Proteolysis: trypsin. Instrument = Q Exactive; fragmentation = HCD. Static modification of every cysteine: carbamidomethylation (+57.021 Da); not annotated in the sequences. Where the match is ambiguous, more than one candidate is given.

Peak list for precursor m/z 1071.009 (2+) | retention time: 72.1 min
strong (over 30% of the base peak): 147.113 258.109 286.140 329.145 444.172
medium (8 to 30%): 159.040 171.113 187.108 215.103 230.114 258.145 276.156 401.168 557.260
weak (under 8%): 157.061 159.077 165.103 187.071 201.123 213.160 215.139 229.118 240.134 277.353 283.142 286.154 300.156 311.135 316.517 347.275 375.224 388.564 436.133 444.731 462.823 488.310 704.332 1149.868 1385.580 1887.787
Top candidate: [Carbamyl]-DVADLFQSAVCSSETLVEK (good, 90%)
Modifications: carbamylation on the N-terminus; Calculated mass: 2139.9994 Da; Intensity explained: 82%; Cleavages seen: 10 of 18; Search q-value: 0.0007; Measured neutral mass: 2140.003 Da; Residues the ladder does not order: Q7-T15
Peak assignments:
| m/z | ion |
|---|---|
| 147.113 | y1+ |
| 159.040 | b1+ |
| 159.077 | SA internal |
| 171.113 | VA internal |
| 187.071 | AD internal |
| 201.123 | DL-CO internal |
| 213.160 | LV internal |
| 215.139 | TL internal |
| 229.118 | DL internal |
| 230.114 | a2+ |
| 258.109 | b2+ |
| 258.145 | y2-H2O+ |
| 276.156 | y2+ |
| 286.140 | VAD internal |
| 300.156 | ADL internal |
| 311.135 | b3-H2O+ |
| 329.145 | b3+ |
| 375.224 | y3+ |
| 444.172 | b4+ |
| 488.310 | y4+ |
| 557.260 | b5+ |
| 704.332 | b6+ |